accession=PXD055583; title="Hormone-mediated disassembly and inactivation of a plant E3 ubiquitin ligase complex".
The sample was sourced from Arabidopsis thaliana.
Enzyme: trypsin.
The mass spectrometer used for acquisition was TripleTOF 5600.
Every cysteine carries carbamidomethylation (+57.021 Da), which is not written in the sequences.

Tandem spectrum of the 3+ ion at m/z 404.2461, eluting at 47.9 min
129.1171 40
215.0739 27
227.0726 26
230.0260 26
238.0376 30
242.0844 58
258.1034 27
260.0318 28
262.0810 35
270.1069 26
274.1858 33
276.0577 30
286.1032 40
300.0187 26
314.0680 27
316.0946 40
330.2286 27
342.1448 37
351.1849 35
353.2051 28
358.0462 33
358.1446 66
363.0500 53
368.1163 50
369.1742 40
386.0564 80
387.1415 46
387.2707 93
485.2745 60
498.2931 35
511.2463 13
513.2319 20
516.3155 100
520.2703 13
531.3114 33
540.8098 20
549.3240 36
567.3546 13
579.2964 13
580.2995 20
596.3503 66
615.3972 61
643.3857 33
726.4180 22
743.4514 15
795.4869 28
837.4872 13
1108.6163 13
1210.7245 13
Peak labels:
| m/z | ion |
|---|---|
| 274.1858 | y2 |
| 387.2707 | y3 |
| 516.3155 | y4 |
| 615.3972 | y5 |
| 743.4514 | y6 |
| 485.2745 | y8^2+ |
| 549.3240 | y9^2+ |
| 596.3503 | b5 |
| 726.4180 | y6-NH3 |
| 540.8098 | y9-NH3^2+ |
| 1210.7245 | precursor |
Putative peptide: IKPEQVELVR, confident
Chemical formula: C54H95N15O16
Share of listed intensity explained: 30%
Backbone bonds with an ion: 7 of 9
Neutral mass: 1209.716 Da